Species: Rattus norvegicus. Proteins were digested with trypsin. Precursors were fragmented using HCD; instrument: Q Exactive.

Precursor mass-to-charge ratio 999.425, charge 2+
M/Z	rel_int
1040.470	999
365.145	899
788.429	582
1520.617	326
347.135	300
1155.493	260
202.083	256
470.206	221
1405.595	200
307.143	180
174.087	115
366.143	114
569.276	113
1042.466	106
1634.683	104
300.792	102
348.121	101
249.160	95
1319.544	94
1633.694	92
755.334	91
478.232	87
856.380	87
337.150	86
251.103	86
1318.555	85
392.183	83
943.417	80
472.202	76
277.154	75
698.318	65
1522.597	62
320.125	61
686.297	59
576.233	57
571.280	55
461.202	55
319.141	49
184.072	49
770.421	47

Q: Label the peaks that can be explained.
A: y(2) 307.143, y(3) 470.206, y(4) 569.276, y(5) 698.318, y(6) 755.334, y(7) 856.380, y(8) 943.417, y(9) 1040.470, y(10) 1155.493, y(11) 1318.555, y(12) 1405.595, y(13) 1520.617, y(14) 1633.694, b(2) 202.083, b(3) 365.145, b(4) 478.232, b(2)-18 184.072, b(3)-18 347.135, b(3)-17 348.121, b(4)-17 461.202, b(5)-17 576.233, a(2) 174.087, a(3) 337.150, YI-28 internal 249.160, SY internal 251.103, YI internal 277.154, YID internal 392.183, PSTGE internal 472.202

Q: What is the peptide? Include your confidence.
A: NSYIDSYDPSTGEVYC(cam)K
Confidence: secure, 99%

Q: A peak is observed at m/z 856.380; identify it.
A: m/z 856.380 = y(7); the last 7 residues (TGEVYCK), charge 1+.

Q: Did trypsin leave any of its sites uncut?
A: None.